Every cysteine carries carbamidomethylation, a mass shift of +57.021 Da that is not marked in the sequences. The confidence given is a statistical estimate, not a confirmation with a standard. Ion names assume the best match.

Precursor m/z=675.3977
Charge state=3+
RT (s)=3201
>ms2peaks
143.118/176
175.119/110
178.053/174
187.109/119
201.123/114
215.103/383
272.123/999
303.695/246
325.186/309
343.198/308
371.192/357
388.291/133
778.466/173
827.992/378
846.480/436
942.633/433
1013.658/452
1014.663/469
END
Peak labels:
272.12,b_3
942.63,y_9
215.10,b_2
371.19,b_4
343.20,a_4
388.29,y_3
187.11,a_2
Suggested sequence: VDGVVAANDGLAGAVITILKK - probable, 90%
PTMs: none
Elemental formula: C90H158N24O28
Error: +1.7 ppm
Explained intensity: 47%
Backbone bonds with an ion: 5 of 20
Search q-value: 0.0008
Taxon: Amycolatopsis mediterranei

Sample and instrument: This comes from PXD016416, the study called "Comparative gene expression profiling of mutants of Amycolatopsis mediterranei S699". The sample was taken from Amycolatopsis mediterranei S699. Cleaved with trypsin. Spectra from Q Exactive.